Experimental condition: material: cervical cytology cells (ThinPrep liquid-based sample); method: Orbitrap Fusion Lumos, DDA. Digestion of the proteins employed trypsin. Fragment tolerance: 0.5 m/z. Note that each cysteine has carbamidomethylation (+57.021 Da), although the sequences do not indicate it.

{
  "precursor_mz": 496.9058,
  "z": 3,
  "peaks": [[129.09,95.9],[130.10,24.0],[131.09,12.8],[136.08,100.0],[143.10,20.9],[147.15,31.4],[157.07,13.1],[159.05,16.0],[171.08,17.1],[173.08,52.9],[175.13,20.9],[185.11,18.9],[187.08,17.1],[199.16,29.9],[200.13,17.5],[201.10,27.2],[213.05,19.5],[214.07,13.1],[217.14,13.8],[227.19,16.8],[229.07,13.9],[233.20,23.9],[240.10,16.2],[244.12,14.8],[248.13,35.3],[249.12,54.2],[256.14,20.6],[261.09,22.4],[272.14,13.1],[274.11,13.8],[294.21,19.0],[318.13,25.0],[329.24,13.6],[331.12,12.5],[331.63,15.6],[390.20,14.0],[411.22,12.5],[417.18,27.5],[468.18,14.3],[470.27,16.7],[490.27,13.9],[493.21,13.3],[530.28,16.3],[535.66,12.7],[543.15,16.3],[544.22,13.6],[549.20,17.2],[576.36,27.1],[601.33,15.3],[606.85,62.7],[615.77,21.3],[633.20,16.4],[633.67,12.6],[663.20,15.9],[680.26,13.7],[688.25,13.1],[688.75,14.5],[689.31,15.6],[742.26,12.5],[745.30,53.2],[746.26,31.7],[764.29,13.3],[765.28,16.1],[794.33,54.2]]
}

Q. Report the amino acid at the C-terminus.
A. Lysine, written K.

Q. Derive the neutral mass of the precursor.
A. Result 1487.696 Da; calc: (m/z − 1.00728) × 3.

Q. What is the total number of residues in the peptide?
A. A total of 12 residues.

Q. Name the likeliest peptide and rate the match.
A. YLDSAMQEKEFK - high, 99%

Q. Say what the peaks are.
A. 129.09 = y1-H2O, 136.08 = Imm-Y, 147.15 = y1, 249.12 = a2, 294.21 = y2, 549.20 = y9^2, 606.85 = y10^2, 680.26 = y5